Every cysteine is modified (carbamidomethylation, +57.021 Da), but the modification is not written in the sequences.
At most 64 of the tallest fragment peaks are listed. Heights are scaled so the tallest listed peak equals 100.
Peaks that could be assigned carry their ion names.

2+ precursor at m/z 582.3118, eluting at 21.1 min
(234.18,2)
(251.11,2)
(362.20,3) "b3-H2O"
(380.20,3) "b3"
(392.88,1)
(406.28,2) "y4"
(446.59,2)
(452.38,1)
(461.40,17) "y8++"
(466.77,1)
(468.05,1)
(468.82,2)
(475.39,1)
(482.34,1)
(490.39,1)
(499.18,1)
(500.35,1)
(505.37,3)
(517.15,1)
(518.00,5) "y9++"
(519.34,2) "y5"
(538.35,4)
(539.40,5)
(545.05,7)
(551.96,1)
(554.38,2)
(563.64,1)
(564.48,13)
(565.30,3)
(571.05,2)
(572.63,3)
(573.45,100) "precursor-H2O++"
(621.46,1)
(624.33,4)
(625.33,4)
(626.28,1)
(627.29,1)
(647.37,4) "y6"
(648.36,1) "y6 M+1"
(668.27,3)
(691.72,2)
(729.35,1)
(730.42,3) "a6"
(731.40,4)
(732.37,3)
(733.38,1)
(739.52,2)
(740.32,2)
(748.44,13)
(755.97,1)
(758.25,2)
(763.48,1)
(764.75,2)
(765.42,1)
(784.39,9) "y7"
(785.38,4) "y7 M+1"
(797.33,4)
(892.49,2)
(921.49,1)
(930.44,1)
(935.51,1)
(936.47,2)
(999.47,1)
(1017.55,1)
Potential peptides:
* ELHHQLTASK, probability 0.99
PTMs: none
Chemical formula: C50H82N16O16
Monoisotopic mass: 1162.6095 Da
Precursor error: -0.4 ppm
Backbone bonds with an ion: 6 of 9
Protein: Fe-assimilating protein 1 (h43, Q9LD42)
Position in protein: 306-315
Taxon: Chlamydomonas reinhardtii
Cleavage: one end was not made by the enzyme

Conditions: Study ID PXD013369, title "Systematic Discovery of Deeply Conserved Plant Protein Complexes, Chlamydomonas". Taxon: Chlamydomonas reinhardtii. Sample details: run type: fraction series; material: whole cells; fraction: 50. Peptides were produced with trypsin as the protease. The fragments were produced by CID. Expect fragment mass errors of up to 0.5 m/z.